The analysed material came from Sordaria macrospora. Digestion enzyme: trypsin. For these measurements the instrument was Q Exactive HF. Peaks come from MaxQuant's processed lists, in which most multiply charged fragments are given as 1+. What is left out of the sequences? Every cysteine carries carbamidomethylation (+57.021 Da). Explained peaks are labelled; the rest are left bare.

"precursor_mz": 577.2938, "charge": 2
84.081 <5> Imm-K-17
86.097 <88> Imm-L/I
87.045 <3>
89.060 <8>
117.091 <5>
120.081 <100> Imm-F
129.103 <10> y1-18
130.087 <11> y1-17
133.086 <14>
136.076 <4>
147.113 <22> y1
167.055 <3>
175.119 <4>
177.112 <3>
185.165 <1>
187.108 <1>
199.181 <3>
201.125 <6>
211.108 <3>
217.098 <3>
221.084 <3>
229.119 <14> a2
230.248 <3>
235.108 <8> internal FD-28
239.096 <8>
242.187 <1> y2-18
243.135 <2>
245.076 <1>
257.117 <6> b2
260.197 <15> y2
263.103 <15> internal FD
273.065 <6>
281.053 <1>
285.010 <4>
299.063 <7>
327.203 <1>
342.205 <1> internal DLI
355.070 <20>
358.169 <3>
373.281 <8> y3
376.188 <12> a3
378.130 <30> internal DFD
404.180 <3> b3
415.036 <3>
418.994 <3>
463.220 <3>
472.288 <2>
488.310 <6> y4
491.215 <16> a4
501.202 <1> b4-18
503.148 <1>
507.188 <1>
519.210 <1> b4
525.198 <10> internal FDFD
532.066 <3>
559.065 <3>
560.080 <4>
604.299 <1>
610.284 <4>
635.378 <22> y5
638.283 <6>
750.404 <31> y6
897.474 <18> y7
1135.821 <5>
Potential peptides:
#1 [Formyl]-DIFDFDLIK 0.85
#2 something else 0.15
Modifications: formylation on the N-terminus
Neutral mass: 1152.573 Da
Residues the ladder does not order: D1-I2